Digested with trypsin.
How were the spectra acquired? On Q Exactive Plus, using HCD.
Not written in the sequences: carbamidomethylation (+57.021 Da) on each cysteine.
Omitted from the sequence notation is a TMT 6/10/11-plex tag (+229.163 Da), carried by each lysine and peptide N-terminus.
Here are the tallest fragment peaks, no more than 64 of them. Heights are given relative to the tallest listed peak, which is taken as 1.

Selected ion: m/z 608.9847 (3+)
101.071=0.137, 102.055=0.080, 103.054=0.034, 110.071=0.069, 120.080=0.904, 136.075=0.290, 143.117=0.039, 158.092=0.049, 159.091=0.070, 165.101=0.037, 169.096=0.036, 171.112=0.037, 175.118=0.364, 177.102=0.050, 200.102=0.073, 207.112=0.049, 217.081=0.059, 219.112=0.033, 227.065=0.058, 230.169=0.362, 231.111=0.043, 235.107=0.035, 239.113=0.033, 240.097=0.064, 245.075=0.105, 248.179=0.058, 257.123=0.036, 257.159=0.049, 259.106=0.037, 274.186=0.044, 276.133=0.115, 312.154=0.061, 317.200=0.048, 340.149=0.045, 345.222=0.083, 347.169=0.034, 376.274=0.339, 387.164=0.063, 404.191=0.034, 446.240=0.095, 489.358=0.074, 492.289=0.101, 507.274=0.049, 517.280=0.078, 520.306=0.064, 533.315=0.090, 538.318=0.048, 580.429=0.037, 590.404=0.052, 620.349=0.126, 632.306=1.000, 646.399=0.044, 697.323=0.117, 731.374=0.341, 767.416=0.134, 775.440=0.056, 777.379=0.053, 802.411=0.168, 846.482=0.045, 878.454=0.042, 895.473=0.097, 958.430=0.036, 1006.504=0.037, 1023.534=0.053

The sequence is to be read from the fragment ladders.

A neutral mass of 1823.932 Da follows from the precursor at m/z 608.9847 with charge 3+.

y-ion series, C-terminus onward, starting at 19.018 (water plus a proton):
y1 175.118: +156.100 = R
y2 274.186: +99.068 = V
y3 345.222: +71.036 = A
y4 492.289: +147.067 = F
y5 620.349: +128.060 = Q
y6 767.416: +147.067 = F
y7 895.473: +128.057 = Q
y8 1023.534: +128.061 = Q
Remainder from the last y ion to MH+: 801.41 = an unread stretch

The b-ion series, read from the N-terminus, with a start of 1.007 (one proton):
b1 317.200: +316.193 = S with the terminal +229.16
b2 446.240: +129.040 = E
b3 517.280: +71.040 = A
b4 632.306: +115.026 = D
b5 731.374: +99.068 = V
b6 802.411: +71.037 = A

The matching peptide is SEADVAQQFQFAVR; 1823.937 Da is its calculated mass.

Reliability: very high
Interpreted peaks:
| m/z | ion |
|---|---|
| 101.07 | imm. Q |
| 102.06 | imm. E |
| 120.08 | imm. F |
| 143.12 | int VA-CO |
| 158.09 | y1-NH3+ |
| 171.11 | int VA |
| 175.12 | y1+ |
| 200.10 | int AQ |
| 219.11 | int FA |
| 230.17 | tag ion |
| 257.12 | int QQ |
| 257.16 | y2-NH3+ |
| 274.19 | y2+ |
| 276.13 | int QF |
| 317.20 | b1+ |
| 345.22 | y3+ |
| 347.17 | int QFA |
| 404.19 | int QQF |
| 446.24 | b2+ |
| 492.29 | y4+ |
| 517.28 | b3+ |
| 620.35 | y5+ |
| 632.31 | b4+ |
| 731.37 | b5+ |
| 767.42 | y6+ |
| 802.41 | b6+ |
| 878.45 | y7-NH3+ |
| 895.47 | y7+ |
| 1006.50 | y8-NH3+ |
| 1023.53 | y8+ |